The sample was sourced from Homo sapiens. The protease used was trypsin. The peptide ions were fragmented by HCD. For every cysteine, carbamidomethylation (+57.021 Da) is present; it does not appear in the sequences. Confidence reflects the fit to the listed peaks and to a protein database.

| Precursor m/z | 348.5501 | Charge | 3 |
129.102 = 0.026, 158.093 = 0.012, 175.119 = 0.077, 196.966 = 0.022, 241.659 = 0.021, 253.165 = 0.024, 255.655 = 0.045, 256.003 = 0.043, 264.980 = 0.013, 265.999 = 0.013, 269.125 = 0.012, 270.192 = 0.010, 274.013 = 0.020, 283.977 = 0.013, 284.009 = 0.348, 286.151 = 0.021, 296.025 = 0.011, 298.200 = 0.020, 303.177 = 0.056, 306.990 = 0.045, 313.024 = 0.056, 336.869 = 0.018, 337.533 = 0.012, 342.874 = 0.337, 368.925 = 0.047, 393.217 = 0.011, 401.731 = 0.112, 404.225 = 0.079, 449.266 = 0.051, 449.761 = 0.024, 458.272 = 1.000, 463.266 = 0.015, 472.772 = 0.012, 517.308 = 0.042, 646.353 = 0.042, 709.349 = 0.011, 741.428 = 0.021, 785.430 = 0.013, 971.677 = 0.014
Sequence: KLRELTQR [near certain, 99%]
Mods: none | Elemental formula: C44H82N16O13 | Theoretical neutral mass: 1042.6247 Da | Precursor error: +3.6 ppm | Explained intensity: 70% | Backbone bonds with an ion: 7 of 7 | Organism: Homo sapiens
Peak assignments:
129.102 = 0.026 [?], 158.093 = 0.012 [y1-NH3], 175.119 = 0.077 [y1], 196.966 = 0.022 [?], 241.659 = 0.021 [?], 253.165 = 0.024 [?], 255.655 = 0.045 [b4-NH3(2+)], 256.003 = 0.043 [?], 264.980 = 0.013 [?], 265.999 = 0.013 [?], 269.125 = 0.012 [?], 270.192 = 0.010 [internal-LR], 274.013 = 0.020 [?], 283.977 = 0.013 [?], 284.009 = 0.348 [?], 286.151 = 0.021 [y2-NH3], 296.025 = 0.011 [?], 298.200 = 0.020 [?], 303.177 = 0.056 [y2], 306.990 = 0.045 [?], 313.024 = 0.056 [?], 336.869 = 0.018 [?], 337.533 = 0.012 [?], 342.874 = 0.337 [precursor-NH3(3+)], 368.925 = 0.047 [?], 393.217 = 0.011 [y6-NH3(2+)], 401.731 = 0.112 [y6(2+)], 404.225 = 0.079 [y3], 449.266 = 0.051 [y7-H2O(2+)], 449.761 = 0.024 [y7-NH3(2+)], 458.272 = 1.000 [y7(2+)], 463.266 = 0.015 [?], 472.772 = 0.012 [?], 517.308 = 0.042 [y4], 646.353 = 0.042 [y5], 709.349 = 0.011 [?], 741.428 = 0.021 [?], 785.430 = 0.013 [y6-NH3], 971.677 = 0.014 [?]